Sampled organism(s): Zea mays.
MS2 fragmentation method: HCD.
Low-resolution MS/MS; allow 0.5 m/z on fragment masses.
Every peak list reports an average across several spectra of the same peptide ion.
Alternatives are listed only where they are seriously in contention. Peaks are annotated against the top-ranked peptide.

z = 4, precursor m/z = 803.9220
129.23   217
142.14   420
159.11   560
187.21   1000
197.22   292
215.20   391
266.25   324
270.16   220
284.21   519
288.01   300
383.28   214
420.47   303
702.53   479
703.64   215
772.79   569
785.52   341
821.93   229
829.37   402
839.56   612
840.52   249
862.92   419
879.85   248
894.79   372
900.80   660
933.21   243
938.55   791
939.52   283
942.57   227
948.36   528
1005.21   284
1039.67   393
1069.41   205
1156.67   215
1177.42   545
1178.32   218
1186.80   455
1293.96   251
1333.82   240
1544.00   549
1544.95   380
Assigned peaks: y7 at 702.53 | y8 at 839.56 | y8++ at 420.47 | y10 at 1039.67 | y11 at 1186.80 | y12 at 1333.82 | y14 at 1544.00 | y14++ at 772.79 | y15++ at 821.93 | y16++ at 879.85 | y17++ at 948.36 | y19++ at 1069.41 | y21++ at 1177.42 | y21+++ at 785.52 | y23+++ at 862.92 | y24+++ at 900.80 | y25+++ at 938.55 | b2 at 215.20 | y1-H2O at 129.23 | b2-H2O at 197.22 | b3-H2O at 284.21 | b4-H2O at 383.28 | a2 at 187.21 | y7 M+1 at 703.64 | y8 M+1 at 840.52 | y14 M+1 at 1544.95
Peptide call: ITSVLNTMSEELHDVPLFFSLHNIAGTVK - firm, 99%
Calculated monoisotopic mass: 3211.6587 Da; Order taken from the database: I1-T2, S3-V4, T7-M8, S9-E10, E11-L12, P16-L17, S20-L21, N23-K29